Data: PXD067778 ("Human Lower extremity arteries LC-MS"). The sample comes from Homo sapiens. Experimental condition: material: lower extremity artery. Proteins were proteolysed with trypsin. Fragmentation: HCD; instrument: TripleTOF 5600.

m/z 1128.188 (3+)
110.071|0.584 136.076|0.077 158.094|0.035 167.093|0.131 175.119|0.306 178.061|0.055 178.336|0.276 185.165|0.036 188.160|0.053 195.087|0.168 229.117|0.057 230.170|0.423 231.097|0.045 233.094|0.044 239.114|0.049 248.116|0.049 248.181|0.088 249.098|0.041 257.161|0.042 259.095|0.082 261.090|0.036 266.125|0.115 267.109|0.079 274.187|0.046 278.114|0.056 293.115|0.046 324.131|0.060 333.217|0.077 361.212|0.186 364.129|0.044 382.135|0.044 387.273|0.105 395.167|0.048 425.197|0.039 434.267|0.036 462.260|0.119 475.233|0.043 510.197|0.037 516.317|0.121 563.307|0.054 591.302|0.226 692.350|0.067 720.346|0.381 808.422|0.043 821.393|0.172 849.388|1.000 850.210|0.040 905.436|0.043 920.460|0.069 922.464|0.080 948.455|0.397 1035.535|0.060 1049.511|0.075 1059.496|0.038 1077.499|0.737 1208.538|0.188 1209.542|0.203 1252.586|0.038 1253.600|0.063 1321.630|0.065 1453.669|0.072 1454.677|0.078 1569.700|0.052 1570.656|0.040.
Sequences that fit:
- [TMT6plex]-MTEEEVEMLVAGHEDSNGC[Carbamidomethyl]INYEELVR (99%)
PTMs: a TMT 6/10/11-plex tag on the N-terminus and carbamidomethylation on C19; Calculated monoisotopic mass: 3381.5366 Da; Explained intensity: 88%; Bonds covered: 16 of 26; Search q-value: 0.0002; Measured neutral mass: 3381.542 Da; Order taken from the database: V10-D15, S16-I20, Y22-E23
Assignments:
* 110.07 = immonium H
* 136.08 = immonium Y
* 158.09 = y1-NH3
* 167.09 = GH-CO internal
* 175.12 = y1
* 195.09 = GH internal
* 229.12 = EV internal
* 230.17 = tag ion
* 231.10 = TE internal
* 233.09 = EM-CO internal
* 239.11 = HE-CO internal
* 249.10 = HE-H2O internal
* 257.16 = y2-NH3
* 259.10 = EE internal
* 261.09 = EM internal
* 266.13 = AGH internal
* 267.11 = HE internal
* 274.19 = y2
* 278.11 = NY internal
* 293.12 = YE internal
* 324.13 = GHE internal
* 333.22 = a1
* 361.21 = b1
* 364.13 = HED-H2O internal
* 382.14 = HED internal
* 387.27 = y3
* 395.17 = AGHE internal
* 434.27 = a2
* 462.26 = b2
* 516.32 = y4
* 563.31 = a3
* 591.30 = b3
* 692.35 = a4
* 720.35 = b4
* 808.42 = y6
* 821.39 = a5
* 849.39 = b5
* 905.44 = y7-NH3
* 920.46 = a6
* 922.46 = y7
* 948.46 = b6
* 1049.51 = a7
* 1059.50 = b7-H2O
* 1077.50 = b7
* 1208.54 = b8
* 1209.54 = y21-NH3++
* 1321.63 = b9
* 1453.67 = y12
* 1454.68 = y12 M+1